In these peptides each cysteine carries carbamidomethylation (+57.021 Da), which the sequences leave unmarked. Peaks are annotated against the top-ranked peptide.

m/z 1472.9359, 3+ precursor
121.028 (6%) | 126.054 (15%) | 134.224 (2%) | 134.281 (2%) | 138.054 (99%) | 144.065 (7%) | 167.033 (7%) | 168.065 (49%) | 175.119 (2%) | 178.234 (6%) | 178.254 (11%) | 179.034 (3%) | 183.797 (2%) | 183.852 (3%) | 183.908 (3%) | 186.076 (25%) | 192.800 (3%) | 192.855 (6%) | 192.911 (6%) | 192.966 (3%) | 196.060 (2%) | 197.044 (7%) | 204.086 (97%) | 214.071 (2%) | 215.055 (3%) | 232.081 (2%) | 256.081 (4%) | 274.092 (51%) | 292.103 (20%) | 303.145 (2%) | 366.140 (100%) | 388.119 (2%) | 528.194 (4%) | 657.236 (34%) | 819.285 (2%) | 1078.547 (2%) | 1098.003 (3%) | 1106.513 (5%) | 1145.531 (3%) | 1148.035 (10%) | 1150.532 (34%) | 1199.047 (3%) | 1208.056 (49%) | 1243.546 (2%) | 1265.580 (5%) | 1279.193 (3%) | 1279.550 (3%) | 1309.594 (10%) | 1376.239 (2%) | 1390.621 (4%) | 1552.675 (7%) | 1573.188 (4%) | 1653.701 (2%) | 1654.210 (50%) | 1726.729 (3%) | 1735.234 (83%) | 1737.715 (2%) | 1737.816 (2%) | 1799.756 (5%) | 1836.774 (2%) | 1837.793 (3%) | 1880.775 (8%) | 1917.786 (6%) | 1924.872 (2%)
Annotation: no ion series assigned
Assignment: no confident match

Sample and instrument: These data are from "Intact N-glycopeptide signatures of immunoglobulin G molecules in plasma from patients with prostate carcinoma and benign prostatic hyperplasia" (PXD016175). Sample source (organism): Homo sapiens. Conditions of this sample: material: blood plasma, purified IgG; clinical group: prostate carcinoma; extract: HILIC N-glycopeptide enrichment. Peptides were generated by digestion with trypsin. Mass spectrometer Orbitrap Fusion Lumos, fragmentation HCD.